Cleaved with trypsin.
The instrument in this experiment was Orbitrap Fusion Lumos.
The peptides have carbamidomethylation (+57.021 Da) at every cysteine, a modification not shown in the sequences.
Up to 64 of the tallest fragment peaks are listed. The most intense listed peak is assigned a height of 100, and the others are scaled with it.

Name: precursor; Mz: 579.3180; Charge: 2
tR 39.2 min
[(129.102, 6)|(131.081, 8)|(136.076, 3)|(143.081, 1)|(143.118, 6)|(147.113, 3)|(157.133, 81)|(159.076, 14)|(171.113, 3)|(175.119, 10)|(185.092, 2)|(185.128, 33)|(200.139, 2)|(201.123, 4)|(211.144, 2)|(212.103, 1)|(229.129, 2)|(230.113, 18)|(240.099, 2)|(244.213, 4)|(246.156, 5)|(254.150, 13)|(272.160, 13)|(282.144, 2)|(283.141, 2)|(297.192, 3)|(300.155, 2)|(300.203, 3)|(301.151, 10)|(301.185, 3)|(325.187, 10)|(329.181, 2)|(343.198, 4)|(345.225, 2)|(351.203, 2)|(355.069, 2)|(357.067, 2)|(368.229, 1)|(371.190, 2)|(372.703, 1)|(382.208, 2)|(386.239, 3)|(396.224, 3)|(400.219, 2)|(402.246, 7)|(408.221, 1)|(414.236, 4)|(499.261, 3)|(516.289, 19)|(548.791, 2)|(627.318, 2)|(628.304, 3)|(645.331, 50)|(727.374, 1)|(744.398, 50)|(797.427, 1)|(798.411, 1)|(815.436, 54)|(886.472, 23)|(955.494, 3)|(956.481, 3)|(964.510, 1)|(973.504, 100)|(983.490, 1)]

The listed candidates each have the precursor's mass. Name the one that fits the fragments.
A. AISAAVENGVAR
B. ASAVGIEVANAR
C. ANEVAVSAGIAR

AISAAVENGVAR, option A.

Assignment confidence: 99%
Fragment ions:
131.08: int. SA-CO
143.08: int. AA
143.12: int. AV-CO
157.13: a2+
159.08: int. SA
171.11: int. AV
175.12: y1+
185.13: b2+
201.12: int. IS
212.10: int. SAA-H2O
229.13: y2-NH3+
230.11: int. SAA
246.16: y2+
254.15: b3-H2O+
272.16: b3+
282.14: int. AVE-H2O
300.16: int. AVE
325.19: b4-H2O+
329.18: int. SAAV
343.20: b4+
345.23: y3+
371.19: int. AAVE
372.70: y7++
386.24: a5+
396.22: b5-H2O+
402.25: y4+
408.22: y8++
414.24: b5+
499.26: y5-NH3+
516.29: y5+
627.32: y6-H2O+
628.30: y6-NH3+
645.33: y6+
727.37: y7-NH3+
744.40: y7+
797.43: y8-H2O+
798.41: y8-NH3+
815.44: y8+
886.47: y9+
955.49: y10-H2O+
956.48: y10-NH3+
973.50: y10+